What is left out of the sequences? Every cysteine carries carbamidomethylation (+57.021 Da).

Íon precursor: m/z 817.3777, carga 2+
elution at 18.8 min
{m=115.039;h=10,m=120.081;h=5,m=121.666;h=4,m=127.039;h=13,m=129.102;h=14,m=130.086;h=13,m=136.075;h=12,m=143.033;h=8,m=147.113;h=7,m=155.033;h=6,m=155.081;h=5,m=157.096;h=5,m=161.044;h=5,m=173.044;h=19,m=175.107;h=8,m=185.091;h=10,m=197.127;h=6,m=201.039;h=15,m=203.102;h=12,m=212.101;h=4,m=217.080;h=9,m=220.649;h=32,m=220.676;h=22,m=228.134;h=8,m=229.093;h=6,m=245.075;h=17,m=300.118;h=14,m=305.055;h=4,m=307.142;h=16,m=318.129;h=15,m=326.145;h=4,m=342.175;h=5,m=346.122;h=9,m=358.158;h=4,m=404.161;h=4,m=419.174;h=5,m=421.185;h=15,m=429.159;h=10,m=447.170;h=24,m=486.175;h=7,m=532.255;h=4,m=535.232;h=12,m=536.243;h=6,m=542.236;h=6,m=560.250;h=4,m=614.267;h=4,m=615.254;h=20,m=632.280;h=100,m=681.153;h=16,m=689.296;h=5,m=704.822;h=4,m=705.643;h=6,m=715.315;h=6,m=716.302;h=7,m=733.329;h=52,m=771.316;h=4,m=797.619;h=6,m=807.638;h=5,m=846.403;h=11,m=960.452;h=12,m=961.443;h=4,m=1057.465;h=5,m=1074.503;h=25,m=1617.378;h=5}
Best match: TTDEINNITPNNCK
Conf.: firm
Molecular formula: C65H108N20O27S; Calculated mass: 1632.7413 Da; Share of listed intensity explained: 68%; Taxon: Plasmodium falciparum
Matched peaks: 632.280 = y5+, 733.329 = y6+, 1074.503 = y9+, 447.170 = b4+, 615.254 = y5-NH3+, 245.075 = internal-DE, 307.142 = y2+, 421.185 = y3+, 318.129 = b3+, 300.118 = b3-H2O+, 129.102 = y1-H2O+, 130.086 = y1-NH3+, 203.102 = b2+, 535.232 = y4+, 960.452 = y8+, 846.403 = y7+, 185.091 = b2-H2O+, 429.159 = b4-H2O+, 217.080 = internal-TD, 346.122 = internal-TDE, 175.107 = a2+, 228.134 = internal-IN, 716.302 = y6-NH3+, 147.113 = y1+, 486.175 = internal-PNNC, 229.093 = internal-NN, 542.236 = b5-H2O+, 715.315 = y6-H2O+, 342.175 = internal-INN, 419.174 = a4+, 1057.465 = y9-NH3+, 358.158 = internal-DEI, 404.161 = y3-NH3+, 326.145 = internal-PNN, 771.316 = b7-NH3+, 212.101 = internal-PN, 560.250 = b5+

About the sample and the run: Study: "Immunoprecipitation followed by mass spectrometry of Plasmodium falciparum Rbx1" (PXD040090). Sample: Plasmodium falciparum 3D7. The sample: treatment: Myc-Trap immunoprecipitation; extract: anti-Myc immunoprecipitate eluate. Enzyme: trypsin. Spectra were acquired by HCD fragmentation; the instrument was Q Exactive HF.